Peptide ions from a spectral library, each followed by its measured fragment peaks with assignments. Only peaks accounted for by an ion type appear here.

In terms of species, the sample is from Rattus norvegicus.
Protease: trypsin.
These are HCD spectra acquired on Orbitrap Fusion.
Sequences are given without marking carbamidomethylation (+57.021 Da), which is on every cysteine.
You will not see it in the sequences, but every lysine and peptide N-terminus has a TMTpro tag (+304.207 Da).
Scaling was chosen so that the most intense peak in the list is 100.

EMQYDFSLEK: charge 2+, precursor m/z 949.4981
120.081[13] = F immonium / 136.076[11] = Y immonium / 305.214[59] = intact tag / 406.262[26] = a1 / 407.157[6] = internal QYD / 434.257[100] = b1 / 451.320[69] = y1 / 537.303[10] = a2 /
562.350[7] = y2-H2O / 565.298[31] = b2 / 580.361[30] = y2 / 665.361[10] = a3 / 693.356[39] = b3 / 693.446[16] = y3 / 780.477[19] = y4 / 828.423[17] = a4 /
856.417[14] = b4 / 927.544[21] = y5 / 971.446[57] = b5 / 1042.571[7] = y6 / 1090.517[11] = a6 / 1118.511[22] = b6 / 1187.534[14] = b7-H2O / 1205.545[15] = b7 /
1205.628[8] = y7 / 1447.665[8] = b9
Chance of being right: 99%

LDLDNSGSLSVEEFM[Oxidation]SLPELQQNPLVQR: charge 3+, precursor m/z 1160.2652
120.081[17] = F immonium / 159.113[9] = internal SV-CO / 175.119[12] = y1 / 183.113[5] = internal SL-H2O / 187.108[5] = internal SV / 199.108[10] = internal PE-CO / 201.123[7] = internal SL / 211.144[5] = internal LP /
227.102[20] = internal PE / 229.118[7] = internal DL / 241.082[6] = internal EE-H2O / 259.092[7] = internal EE / 286.151[6] = y2-NH3 / 303.177[15] = y2 / 305.214[6] = intact tag / 340.186[9] = internal LPE /
390.303[7] = a1 / 402.245[10] = y3 / 418.298[25] = b1 / 468.245[7] = internal PELQ / 533.325[52] = b2 / 595.356[6] = y5-NH3 / 612.382[40] = y5 / 646.409[24] = b3 /
709.398[6] = y6-NH3 / 710.347[6] = internal PELQQN / 726.425[20] = y6 / 761.436[52] = b4 / 837.456[5] = y7-NH3 / 854.484[17] = y7 / 875.479[25] = b5 / 962.511[15] = b6 /
965.515[6] = y8-NH3 / 982.542[17] = y8 / 1001.522[5] = b7-H2O / 1019.532[12] = b7 / 1088.553[27] = b8-H2O / 1095.626[25] = y9 / 1106.564[20] = b8 / 1201.638[9] = b9-H2O /
1219.648[8] = b9 / 1224.669[9] = y10 / 1288.670[14] = b10-H2O / 1304.697[6] = y11-NH3 / 1306.681[9] = b10 / 1321.720[100] = y11 / 1387.737[6] = b11-H2O / 1434.805[5] = y12 /
1503.827[13] = y13-H2O / 1604.874[11] = y14-CH4SO / 1751.942[8] = y15-CH4SO
Chance of being right: 99%

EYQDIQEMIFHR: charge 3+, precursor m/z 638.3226
120.081[6] = F immonium / 136.076[39] = Y immonium / 158.092[8] = y1-NH3 / 175.119[48] = y1 / 240.098[6] = internal QE-H2O / 242.150[3] = internal IQ / 244.093[6] = internal QD / 257.140[4] = internal FH-CO /
258.108[8] = internal QE / 285.134[15] = internal FH / 292.129[6] = internal YQ / 295.151[10] = y2-NH3 / 305.214[9] = intact tag / 312.178[15] = y2 / 389.149[3] = internal QEM / 398.218[3] = internal IFH /
406.262[11] = a1 / 407.156[5] = internal YQD / 434.257[100] = b1 / 442.220[8] = y3-NH3 / 459.246[30] = y3 / 471.734[3] = y7-H2O++ / 569.325[9] = a2 / 572.330[20] = y4 /
579.309[7] = b2-H2O / 597.320[41] = b2 / 697.384[4] = a3 / 703.371[30] = y5 / 725.379[14] = b3 / 814.403[4] = y6-H2O / 823.379[9] = b4-NH3 / 832.414[26] = y6 /
840.405[96] = b4 / 942.461[4] = y7-H2O / 943.445[11] = y7-NH3 / 953.490[8] = b5 / 960.472[19] = y7
Chance of being right: 99%

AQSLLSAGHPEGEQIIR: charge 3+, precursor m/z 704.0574
158.092[4] = y1-NH3 / 167.093[17] = internal GH-CO / 175.119[18] = y1 / 195.088[6] = internal GH / 199.108[6] = internal PE-CO / 216.098[3] = internal QS / 227.103[6] = internal PE / 235.119[4] = internal HP /
271.177[3] = y2-NH3 / 284.124[3] = internal PEG / 288.203[5] = y2 / 305.214[6] = intact tag / 315.130[6] = internal GEQ / 348.256[4] = a1 / 376.251[16] = b1 / 401.287[3] = y3 /
413.166[6] = internal PEGE / 428.214[3] = internal GEQI / 471.256[6] = y8++ / 504.310[17] = b2 / 529.346[17] = y4 / 530.781[3] = y9-H2O++ / 541.225[6] = internal PEGEQ / 563.348[4] = a3 /
573.332[19] = b3-H2O / 591.342[39] = b3 / 654.309[7] = internal PEGEQI / 686.416[10] = b4-H2O / 715.410[37] = y6 / 789.516[3] = a5 / 817.510[18] = b5 / 826.440[3] = y7-H2O /
844.453[11] = y7 / 886.531[8] = b6-H2O / 904.542[8] = b6 / 923.495[5] = y8-H2O / 924.479[6] = y8-NH3 / 941.505[100] = y8 / 957.568[9] = b7-H2O / 975.578[5] = b7 /
1032.601[18] = b8 / 1078.565[6] = y9 / 1135.584[12] = y10 / 1206.622[5] = y11 / 1293.654[11] = y12 / 1406.738[6] = y13
Chance of being right: 99%

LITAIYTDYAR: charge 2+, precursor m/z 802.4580
136.076[45] = Y immonium / 158.093[11] = y1-NH3 / 175.119[52] = y1 / 207.113[8] = internal YA-CO / 229.130[6] = y2-NH3 / 235.107[8] = internal YA / 246.156[4] = y2 / 286.176[5] = internal ITA /
305.214[42] = intact tag / 362.134[6] = internal YTD-H2O / 380.145[7] = internal YTD / 390.303[20] = a1 / 392.192[8] = y3-NH3 / 409.219[100] = y3 / 418.298[47] = b1 / 524.246[6] = y4 /
531.382[23] = b2 / 614.418[8] = b3-H2O / 632.429[15] = b3 / 685.456[5] = b4-H2O / 703.466[27] = b4 / 788.358[5] = y6 / 816.552[19] = b5 / 901.440[5] = y7 /
1073.524[7] = y9 / 1186.609[11] = y10
Chance of being right: 99%

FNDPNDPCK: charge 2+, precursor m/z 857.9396
258.091[3] = internal PC / 305.214[21] = intact tag / 327.129[6] = internal NDP / 424.288[12] = a1 / 451.319[40] = y1 / 452.282[14] = b1 / 566.326[15] = b2 / 611.350[9] = y2 /
681.352[62] = b3 / 708.403[100] = y3 / 823.429[7] = y4 / 990.454[3] = b6-NH3 / 1007.474[22] = b6 / 1034.525[15] = y6
Chance of being right: 99%